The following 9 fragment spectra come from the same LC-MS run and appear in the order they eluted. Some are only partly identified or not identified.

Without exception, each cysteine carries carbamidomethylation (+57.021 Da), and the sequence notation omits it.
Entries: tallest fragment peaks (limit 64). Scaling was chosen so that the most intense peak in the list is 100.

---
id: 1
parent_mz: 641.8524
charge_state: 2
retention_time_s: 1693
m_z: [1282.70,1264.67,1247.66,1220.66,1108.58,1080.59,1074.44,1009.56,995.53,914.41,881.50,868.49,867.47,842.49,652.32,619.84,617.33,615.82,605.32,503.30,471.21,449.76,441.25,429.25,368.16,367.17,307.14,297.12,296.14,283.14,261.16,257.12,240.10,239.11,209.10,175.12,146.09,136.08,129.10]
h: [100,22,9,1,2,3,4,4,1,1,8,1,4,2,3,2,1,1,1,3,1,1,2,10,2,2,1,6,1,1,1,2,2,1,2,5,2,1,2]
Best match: QQGAPAGR[Methyl]GTGLR
Match probability: 35%
Fragment ions: 175.12: y1, 503.30: y5, 449.76: y9^2+, 257.12: b2, 1108.58: b12, 429.25: y4-17, 881.50: y9-17, 441.25: y9-17^2+, 1009.56: y11-17, 239.11: b2-18, 240.10: b2-17, 296.14: b3-18, 297.12: b3-17, 367.17: b4-18, 368.16: b4-17, 1080.59: a12, 1282.70: precursor

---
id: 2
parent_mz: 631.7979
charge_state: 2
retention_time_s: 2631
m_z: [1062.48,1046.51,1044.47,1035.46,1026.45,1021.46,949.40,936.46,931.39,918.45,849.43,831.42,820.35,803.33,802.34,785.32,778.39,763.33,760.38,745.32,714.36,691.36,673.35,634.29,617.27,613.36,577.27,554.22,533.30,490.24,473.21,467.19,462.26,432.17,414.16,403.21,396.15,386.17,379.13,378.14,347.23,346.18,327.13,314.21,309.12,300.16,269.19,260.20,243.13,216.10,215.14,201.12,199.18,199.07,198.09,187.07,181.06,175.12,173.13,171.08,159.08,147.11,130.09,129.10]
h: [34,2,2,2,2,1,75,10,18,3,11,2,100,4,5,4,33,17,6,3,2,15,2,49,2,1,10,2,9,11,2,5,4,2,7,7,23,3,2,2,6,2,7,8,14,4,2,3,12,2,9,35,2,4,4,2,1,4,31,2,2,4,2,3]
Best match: Q[Ammonia-loss]SQSASGTADSLK
Match probability: 40%
Alternatives: QSQ[Ammonia-loss]SASGTADSLK (35%)
Fragment ions (top candidate): 147.11: y1, 260.20: y2, 347.23: y3, 462.26: y4, 691.36: y7, 346.18: y7^2+, 778.39: y8, 849.43: y9, 936.46: y10, 199.07: b2, 327.13: b3, 414.16: b4, 129.10: y1-18, 130.09: y1-17, 673.35: y7-18, 760.38: y8-18, 831.42: y9-18, 918.45: y10-18, 1046.51: y11-18, 181.06: b2-18, 309.12: b3-18, 396.15: b4-18, 467.19: b5-18, 554.22: b6-18, 171.08: a2, 386.17: a4, 198.09: int(ASG-18), 216.10: int(ASG)

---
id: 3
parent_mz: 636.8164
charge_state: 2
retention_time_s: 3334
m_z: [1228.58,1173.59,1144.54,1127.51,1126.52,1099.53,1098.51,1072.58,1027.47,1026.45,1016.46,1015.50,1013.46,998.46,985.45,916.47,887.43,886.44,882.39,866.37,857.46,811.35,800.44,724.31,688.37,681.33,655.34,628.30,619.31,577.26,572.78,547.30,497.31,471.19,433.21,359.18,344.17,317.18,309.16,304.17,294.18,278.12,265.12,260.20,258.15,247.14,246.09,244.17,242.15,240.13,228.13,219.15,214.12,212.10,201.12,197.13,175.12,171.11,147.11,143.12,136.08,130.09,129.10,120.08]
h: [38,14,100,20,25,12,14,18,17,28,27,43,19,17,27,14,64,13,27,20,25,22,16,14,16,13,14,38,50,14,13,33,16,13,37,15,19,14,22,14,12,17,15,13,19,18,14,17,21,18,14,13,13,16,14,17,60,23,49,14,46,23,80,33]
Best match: KEQMTPEFLK plus a sodium ion in place of a proton (+21.982 Da), site not determined
Match probability: 90%
Fragment ions: 147.11: y1, 260.20: y2, 655.34: y5, 887.43: y7, 1015.50: y8, 1144.54: y9, 572.78: y9^2+, 258.15: b2, 866.37: b7, 1126.52: b9, 129.10: y1-18, 130.09: y1-17, 998.46: y8-17, 1127.51: y9-17, 240.13: b2-18, 628.30: precursor-17^2+, 120.08: imm F

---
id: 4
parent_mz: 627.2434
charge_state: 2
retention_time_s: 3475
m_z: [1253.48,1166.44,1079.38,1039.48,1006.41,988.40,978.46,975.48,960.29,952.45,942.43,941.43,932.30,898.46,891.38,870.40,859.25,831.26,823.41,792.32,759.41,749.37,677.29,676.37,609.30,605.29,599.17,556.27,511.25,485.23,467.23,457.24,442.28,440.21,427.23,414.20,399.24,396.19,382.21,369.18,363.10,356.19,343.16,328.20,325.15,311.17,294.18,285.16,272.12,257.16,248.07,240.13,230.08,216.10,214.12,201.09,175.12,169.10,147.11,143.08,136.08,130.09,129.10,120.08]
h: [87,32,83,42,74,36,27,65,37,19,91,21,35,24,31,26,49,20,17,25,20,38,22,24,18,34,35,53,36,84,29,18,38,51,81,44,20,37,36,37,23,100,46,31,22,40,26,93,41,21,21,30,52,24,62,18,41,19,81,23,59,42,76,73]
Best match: SCDVDMETFK and a sodium ion in place of a proton (+21.982 Da), position not fixed by the fragments
Match probability: 90%
Fragment ions: 147.11: y1, 294.18: y2, 792.32: y6, 891.38: y7, 1006.41: y8, 1166.44: y9, 248.07: b2, 363.10: b3, 599.17: b5, 859.25: b7, 960.29: b8, 129.10: y1-18, 130.09: y1-17, 988.40: y8-18, 831.26: a7, 932.30: a8, 1253.48: precursor, 120.08: imm F

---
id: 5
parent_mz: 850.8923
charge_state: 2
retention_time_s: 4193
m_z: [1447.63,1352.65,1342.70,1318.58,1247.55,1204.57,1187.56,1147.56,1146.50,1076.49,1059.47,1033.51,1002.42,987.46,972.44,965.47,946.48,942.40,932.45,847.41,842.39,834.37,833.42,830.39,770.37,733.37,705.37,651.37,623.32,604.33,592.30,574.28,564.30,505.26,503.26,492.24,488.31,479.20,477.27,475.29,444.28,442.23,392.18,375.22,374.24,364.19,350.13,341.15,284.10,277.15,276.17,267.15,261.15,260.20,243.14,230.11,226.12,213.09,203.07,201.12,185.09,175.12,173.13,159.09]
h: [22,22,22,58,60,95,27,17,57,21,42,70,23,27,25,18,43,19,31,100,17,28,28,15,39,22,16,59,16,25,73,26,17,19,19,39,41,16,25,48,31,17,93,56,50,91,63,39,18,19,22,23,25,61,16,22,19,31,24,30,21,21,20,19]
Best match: SDFFGNSVNEETGAVK
Match probability: 99%
Fragment ions: 374.24: y4, 475.29: y5, 604.33: y6, 733.37: y7, 847.41: y8, 946.48: y9, 1033.51: y10, 1147.56: y11, 574.28: y11^2+, 1204.57: y12, 203.07: b2, 350.13: b3, 830.39: y8-17, 1187.56: y12-17, 842.39: precursor-17^2+, 230.11: int(TGA)

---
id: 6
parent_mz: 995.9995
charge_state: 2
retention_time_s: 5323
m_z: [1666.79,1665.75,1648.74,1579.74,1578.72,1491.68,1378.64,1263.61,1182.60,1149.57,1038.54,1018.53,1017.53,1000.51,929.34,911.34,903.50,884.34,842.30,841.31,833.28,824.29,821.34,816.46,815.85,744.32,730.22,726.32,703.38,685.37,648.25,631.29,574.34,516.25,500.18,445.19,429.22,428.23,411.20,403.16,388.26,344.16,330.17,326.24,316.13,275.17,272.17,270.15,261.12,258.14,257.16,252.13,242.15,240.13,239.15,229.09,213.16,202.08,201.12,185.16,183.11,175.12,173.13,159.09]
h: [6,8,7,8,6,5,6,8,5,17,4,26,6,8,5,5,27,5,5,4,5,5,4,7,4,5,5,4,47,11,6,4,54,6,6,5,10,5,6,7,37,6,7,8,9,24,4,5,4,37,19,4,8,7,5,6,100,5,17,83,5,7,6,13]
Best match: IVISSNNNMN[Deamidated]SIEWLQK
Match probability: 98%
Fragment ions: 275.17: y2, 388.26: y3, 574.34: y4, 703.38: y5, 816.46: y6, 903.50: y7, 1018.53: y8, 1149.57: y9, 1263.61: y10, 1491.68: y12, 1578.72: y13, 1665.75: y14, 213.16: b2, 326.24: b3, 257.16: y2-18, 258.14: y2-17, 685.37: y5-18, 1000.51: y8-18, 1648.74: y14-17, 185.16: a2, 173.13: int(IS-28), 183.11: int(IS-18), 201.12: int(IS), 202.08: int(SN), 229.09: int(NN), 242.15: int(LQ), 316.13: int(EW), 330.17: int(SIE), 403.16: int(SSNN), 428.23: int(WLQ), 429.22: int(IEW), 445.19: int(N[Deamidated]SIE), 159.09: imm W, 1579.74: y13 isotope

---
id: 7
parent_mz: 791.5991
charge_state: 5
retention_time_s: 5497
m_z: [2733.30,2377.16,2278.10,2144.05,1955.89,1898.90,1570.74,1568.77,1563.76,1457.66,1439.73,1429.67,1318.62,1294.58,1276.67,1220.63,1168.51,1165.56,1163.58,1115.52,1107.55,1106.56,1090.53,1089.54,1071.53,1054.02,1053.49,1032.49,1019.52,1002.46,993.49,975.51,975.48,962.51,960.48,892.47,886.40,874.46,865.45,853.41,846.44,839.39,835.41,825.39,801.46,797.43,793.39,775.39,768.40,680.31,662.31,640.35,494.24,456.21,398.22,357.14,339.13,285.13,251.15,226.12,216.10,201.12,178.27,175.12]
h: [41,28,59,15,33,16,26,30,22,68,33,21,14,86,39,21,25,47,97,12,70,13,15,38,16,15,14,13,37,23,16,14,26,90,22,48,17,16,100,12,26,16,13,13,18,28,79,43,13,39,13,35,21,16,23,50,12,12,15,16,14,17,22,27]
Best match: EVQHWLVTNIPGSDVTAGETIHEYIGSGPPQGTGLHR with an M+1 precursor
Match probability: 99%
Fragment ions: 175.12: y1, 640.35: y6, 768.40: y7, 865.45: y8, 962.51: y9, 1019.52: y10, 1106.56: y11, 1163.58: y12, 1276.67: y13, 1439.73: y14, 1568.77: y15, 853.41: y16^2+, 960.48: y18^2+, 1053.49: y20^2+, 2278.10: y22, 2377.16: y23, 1318.62: y26^2+, 2733.30: y27, 494.24: b4, 680.31: b5, 793.39: b6, 892.47: b7, 993.49: b8, 1107.55: b9, 1220.63: b10, 662.31: b5-18, 775.39: b6-18, 874.46: b7-18, 975.51: b8-18, 1089.54: b9-18, 1090.53: b9-17, 201.12: a2, 216.10: int(TN), 226.12: int(PQ), 251.15: int(IH), 357.14: int(PGSD), 456.21: int(PGSDV)

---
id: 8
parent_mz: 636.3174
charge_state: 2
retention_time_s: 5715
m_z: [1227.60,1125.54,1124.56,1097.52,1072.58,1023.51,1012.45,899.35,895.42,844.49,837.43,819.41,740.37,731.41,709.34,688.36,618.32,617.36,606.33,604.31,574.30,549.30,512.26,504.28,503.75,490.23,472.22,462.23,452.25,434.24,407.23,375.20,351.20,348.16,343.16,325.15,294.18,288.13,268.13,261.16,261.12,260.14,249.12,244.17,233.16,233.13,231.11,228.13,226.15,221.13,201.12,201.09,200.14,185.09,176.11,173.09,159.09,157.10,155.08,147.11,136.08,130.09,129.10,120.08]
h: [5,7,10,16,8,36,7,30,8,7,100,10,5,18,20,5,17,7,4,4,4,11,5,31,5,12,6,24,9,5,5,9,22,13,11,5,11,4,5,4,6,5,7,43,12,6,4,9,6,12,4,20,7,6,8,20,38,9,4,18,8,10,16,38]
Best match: FTWPTEDLLK + a sodium ion in place of a proton (+21.982 Da) (site open)
Match probability: 90%
Fragment ions: 147.11: y1, 740.37: y6, 837.43: y7, 1023.51: y8, 512.26: y8^2+, 1124.56: y9, 249.12: b2, 899.35: b7, 129.10: y1-18, 130.09: y1-17, 819.41: y7-18, 503.75: y8-17^2+, 231.11: b2-18, 221.13: a2, 260.14: int(TW-28), 288.13: int(TW), 120.08: imm F, 159.09: imm W

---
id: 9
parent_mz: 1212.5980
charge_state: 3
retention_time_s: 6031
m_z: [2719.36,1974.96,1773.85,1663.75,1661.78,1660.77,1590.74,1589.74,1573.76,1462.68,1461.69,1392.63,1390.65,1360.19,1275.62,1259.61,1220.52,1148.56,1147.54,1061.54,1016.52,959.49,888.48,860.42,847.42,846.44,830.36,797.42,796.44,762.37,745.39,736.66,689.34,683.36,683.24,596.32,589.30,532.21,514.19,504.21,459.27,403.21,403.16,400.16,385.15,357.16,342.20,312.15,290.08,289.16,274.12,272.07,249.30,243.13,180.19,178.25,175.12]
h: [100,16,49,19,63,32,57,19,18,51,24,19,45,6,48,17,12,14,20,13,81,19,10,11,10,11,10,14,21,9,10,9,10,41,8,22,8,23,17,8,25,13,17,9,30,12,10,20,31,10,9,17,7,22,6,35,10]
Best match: ECLEVAGASPPHAASLATVLAQADQMGYLSHGLNR with an M+1 precursor
Match probability: 99%
Fragment ions: 175.12: y1, 289.16: y2, 459.27: y4, 596.32: y5, 683.36: y6, 796.44: y7, 959.49: y8, 1016.52: y9, 1147.54: y10, 1275.62: y11, 1461.69: y13, 1589.74: y14, 1660.77: y15, 1773.85: y16, 290.08: b2, 403.16: b3, 532.21: b4, 830.36: b8, 1390.65: b14, 1590.74: b16, 1661.78: b17, 1974.96: b20, 272.07: b2-18, 385.15: b3-18, 514.19: b4-18, 504.21: a4, 243.13: int(LE), 274.12: int(CL), 342.20: int(LEV)

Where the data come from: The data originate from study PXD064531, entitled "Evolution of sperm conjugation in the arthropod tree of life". Sample conditions: organism: Cuerna striata; material: spermatostyles (pooled from several males); extract: SDS-PAGE gel slice, in-gel tryptic digest; fraction: gel slice 4. The protein sample was treated with trypsin for digestion. Spectra were acquired on Orbitrap Fusion Lumos.